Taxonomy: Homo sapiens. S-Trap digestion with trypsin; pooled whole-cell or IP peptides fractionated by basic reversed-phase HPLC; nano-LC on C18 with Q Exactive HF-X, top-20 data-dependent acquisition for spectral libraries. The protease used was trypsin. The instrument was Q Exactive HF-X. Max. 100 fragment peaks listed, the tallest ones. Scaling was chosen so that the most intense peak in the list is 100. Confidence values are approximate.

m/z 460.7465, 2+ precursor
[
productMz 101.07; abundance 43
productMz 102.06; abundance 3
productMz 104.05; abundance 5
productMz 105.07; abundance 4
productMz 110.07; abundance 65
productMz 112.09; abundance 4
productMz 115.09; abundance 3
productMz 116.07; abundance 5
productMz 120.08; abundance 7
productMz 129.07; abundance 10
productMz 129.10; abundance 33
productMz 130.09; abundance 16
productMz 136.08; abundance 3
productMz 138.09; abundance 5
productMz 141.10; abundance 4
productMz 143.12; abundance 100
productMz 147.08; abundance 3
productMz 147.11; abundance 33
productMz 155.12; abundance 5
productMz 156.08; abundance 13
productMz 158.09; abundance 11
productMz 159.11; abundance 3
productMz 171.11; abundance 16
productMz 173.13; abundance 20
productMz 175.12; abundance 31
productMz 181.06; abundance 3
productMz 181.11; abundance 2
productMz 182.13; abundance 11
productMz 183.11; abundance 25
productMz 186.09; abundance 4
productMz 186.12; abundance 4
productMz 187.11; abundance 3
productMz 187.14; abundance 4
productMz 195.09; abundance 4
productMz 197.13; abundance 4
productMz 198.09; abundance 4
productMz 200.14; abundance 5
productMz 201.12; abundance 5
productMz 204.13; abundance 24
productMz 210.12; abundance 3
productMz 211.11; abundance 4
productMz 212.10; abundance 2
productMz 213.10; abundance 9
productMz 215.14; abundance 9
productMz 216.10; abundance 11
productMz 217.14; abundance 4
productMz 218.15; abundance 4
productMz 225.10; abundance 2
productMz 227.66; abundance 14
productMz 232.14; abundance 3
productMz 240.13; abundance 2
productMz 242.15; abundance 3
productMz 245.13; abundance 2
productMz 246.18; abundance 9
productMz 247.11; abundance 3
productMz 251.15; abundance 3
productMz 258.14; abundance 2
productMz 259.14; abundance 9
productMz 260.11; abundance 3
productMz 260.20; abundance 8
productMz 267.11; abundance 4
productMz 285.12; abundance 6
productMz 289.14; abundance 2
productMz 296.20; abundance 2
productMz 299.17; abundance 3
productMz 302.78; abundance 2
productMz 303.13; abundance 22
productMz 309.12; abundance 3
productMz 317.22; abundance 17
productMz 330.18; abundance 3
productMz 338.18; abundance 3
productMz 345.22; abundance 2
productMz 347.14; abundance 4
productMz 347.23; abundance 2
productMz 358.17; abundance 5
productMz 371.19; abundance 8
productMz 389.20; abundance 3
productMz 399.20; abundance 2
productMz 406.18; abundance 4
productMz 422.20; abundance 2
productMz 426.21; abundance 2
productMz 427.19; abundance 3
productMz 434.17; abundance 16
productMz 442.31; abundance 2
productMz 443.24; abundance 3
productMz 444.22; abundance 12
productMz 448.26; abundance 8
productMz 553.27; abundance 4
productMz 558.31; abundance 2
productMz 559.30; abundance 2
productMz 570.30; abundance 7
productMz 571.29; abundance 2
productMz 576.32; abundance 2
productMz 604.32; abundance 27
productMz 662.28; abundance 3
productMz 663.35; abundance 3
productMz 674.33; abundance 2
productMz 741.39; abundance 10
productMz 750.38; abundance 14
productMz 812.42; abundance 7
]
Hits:
1) AVSSQMIGK | almost certain
Mods: none
Formula: C38H69N11O13S
Calculated monoisotopic mass: 919.4797 Da
Matched intensity: 42%
Bond coverage: 7 of 8
Protein match: Succinate--CoA ligase [ADP-forming] subunit beta, mitochondrial (SUCLA2, Q9P2R7)
Position in protein: 130-138
Fragment assignments: [(147.11, "y1"), (204.13, "y2"), (317.22, "y3"), (448.26, "y4"), (576.32, "y5"), (663.35, "y6"), (750.38, "y7"), (171.11, "b2"), (258.14, "b3"), (129.10, "y1-H2O"), (130.09, "y1-NH3"), (186.12, "y2-H2O"), (187.11, "y2-NH3"), (240.13, "b3-H2O"), (143.12, "a2"), (285.12, "int. SSQ-H2O"), (303.13, "int. SSQ"), (347.14, "int. SQM"), (434.17, "int. SSQM"), (101.07, "Q immonium"), (104.05, "M immonium")]